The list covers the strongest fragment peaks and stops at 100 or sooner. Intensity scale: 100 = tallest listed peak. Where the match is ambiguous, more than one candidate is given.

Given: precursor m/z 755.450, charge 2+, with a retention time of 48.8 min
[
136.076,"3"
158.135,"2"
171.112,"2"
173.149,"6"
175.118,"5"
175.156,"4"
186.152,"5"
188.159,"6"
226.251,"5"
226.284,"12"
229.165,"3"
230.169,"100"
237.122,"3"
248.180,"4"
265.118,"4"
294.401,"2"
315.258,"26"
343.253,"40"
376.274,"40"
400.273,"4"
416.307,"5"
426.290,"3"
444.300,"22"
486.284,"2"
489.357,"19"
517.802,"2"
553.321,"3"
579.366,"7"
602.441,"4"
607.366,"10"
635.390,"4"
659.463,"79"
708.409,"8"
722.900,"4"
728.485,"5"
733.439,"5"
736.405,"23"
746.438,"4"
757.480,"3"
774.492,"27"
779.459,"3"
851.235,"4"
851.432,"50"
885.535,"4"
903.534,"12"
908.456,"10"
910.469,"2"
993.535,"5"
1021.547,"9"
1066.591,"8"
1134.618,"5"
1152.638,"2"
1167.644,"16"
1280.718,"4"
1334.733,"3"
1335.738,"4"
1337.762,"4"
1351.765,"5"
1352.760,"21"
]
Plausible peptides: {"(tmt)-LTYEN(deam)GLLK(tmt)": 0.99}
Modifications: a TMT 6/10/11-plex tag on the N-terminus, deamidation on N5 and a TMT 6/10/11-plex tag on K9 | Calculated monoisotopic mass: 1508.8856 Da | Bond coverage: 8 of 8 | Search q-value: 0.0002 | From protein: Cation-independent mannose-6-phosphate receptor (IGF2R, P11717) | Protein positions: 1302-1310 | Precursor neutral mass: 1508.885 Da | Residues whose order the peaks leave open: none
Peak assignments: 136.076 [imm. Y], 171.112 [GL internal], 230.169 [tag ion], 237.122 [TY-CO internal], 265.118 [TY internal], 315.258 [a1], 343.253 [b1], 376.274 [y1], 416.307 [a2], 426.290 [b2-H2O], 444.300 [b2], 489.357 [y2], 579.366 [a3], 602.441 [y3], 607.366 [b3], 659.463 [y4], 708.409 [a4], 736.405 [b4], 746.438 [p-H2O++], 774.492 [y5], 851.432 [b5], 903.534 [y6], 908.456 [b6], 993.535 [a7], 1021.547 [b7], 1066.591 [y7], 1134.618 [b8], 1167.644 [y8]

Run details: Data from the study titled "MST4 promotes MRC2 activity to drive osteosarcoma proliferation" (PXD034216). This sample is of Homo sapiens origin. Proteins were subjected to digestion with trypsin. Data were collected with HCD fragmentation on Orbitrap Fusion.